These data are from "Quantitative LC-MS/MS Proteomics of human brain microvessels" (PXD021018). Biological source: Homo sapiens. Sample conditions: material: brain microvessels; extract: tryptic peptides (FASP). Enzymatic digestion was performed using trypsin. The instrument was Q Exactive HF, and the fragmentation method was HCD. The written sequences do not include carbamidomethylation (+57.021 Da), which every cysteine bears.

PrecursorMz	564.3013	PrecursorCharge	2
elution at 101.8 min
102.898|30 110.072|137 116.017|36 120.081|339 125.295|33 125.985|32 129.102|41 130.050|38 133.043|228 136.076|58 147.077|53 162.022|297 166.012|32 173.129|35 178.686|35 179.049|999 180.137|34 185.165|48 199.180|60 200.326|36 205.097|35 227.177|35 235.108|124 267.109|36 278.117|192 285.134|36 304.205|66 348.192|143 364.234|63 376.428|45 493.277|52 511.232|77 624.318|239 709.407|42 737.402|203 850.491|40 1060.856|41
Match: LLHEMILVC
Confidence: very high
Calculated mass: 1126.5879 Da
Bond coverage: 7 of 8
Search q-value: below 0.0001
From protein: Coatomer subunit beta (COPB1, P53618)
Organism: Homo sapiens
Termini: one end was not made by the enzyme
Stretches of unproven order: none
What each peak is: 179.049: y1 | 278.117: y2 | 227.177: b2 | 364.234: b3 | 493.277: b4 | 624.318: b5 | 737.402: b6 | 850.491: b7 | 199.180: a2 | 709.407: a6 | 267.109: int. HE | 511.232: int. LHEM | 110.072: immonium H | 133.043: immonium C(cam)